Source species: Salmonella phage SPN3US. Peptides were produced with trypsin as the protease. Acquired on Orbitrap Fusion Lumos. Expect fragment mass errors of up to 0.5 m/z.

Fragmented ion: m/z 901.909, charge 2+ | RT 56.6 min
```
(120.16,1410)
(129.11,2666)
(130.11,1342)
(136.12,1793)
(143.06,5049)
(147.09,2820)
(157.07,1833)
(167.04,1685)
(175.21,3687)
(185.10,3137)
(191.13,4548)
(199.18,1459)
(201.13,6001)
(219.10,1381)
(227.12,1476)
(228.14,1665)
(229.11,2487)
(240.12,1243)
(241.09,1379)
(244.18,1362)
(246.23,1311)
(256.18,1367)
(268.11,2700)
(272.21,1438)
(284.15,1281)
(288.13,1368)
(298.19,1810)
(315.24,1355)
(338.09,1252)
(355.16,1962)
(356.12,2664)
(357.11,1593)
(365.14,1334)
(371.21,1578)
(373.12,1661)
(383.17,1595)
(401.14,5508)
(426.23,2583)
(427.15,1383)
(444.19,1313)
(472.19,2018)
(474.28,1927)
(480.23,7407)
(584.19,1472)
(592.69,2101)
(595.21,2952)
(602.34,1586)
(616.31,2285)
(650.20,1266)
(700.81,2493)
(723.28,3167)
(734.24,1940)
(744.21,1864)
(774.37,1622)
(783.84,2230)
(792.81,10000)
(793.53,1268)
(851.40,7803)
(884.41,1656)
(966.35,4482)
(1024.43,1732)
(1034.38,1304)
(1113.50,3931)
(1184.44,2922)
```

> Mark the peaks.
- 175.21: y1
- 338.09: y2
- 480.23: y4
- 595.21: y5
- 723.28: y6
- 851.40: y7
- 966.35: y8
- 1113.50: y9
- 1184.44: y10
- 700.81: y12^2
- 792.81: y14^2
- 219.10: b2
- 157.07: y1-18
- 191.13: a2
- 288.13: a3
- 120.16: immonium F
- 136.12: immonium Y

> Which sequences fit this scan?
1) SMPSTDAFDKQDAAYR	confident

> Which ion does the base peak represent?
For m/z 792.81, the assignment is y14^2: the last 14 residues (PSTDAFDKQDAAYR), charge 2+.

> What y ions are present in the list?
y1, y2, y4, y5, y6, y7, y8, y9, y10, y12 and y14.